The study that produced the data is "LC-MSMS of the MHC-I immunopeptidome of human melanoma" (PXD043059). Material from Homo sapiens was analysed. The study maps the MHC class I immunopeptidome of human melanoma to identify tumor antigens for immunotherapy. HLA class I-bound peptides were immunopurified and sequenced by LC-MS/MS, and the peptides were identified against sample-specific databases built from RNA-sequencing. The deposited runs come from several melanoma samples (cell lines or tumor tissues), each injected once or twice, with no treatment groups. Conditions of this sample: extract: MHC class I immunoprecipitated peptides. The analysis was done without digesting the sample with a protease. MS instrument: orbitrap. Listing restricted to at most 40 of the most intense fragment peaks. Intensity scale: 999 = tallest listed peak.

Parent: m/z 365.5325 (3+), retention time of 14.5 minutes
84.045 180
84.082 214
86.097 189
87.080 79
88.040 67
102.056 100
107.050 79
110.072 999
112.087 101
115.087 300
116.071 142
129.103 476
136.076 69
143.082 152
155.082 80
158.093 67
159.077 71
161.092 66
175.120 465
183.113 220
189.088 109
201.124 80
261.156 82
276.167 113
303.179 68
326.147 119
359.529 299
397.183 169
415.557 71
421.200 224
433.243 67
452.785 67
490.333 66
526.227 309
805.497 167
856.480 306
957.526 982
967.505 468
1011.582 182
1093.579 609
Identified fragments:
110.072: immonium H
112.087: immonium R-NH3
158.093: y1-NH3
175.120: y1
359.529: p-H2O+++
856.480: y9
957.526: y10
Leading candidate: HTGRAGPSVGR, 0.90
Mods: none; Calculated monoisotopic mass: 1093.5741 Da; Error: +1.4 ppm; Explained intensity: 37%; Organism: Homo sapiens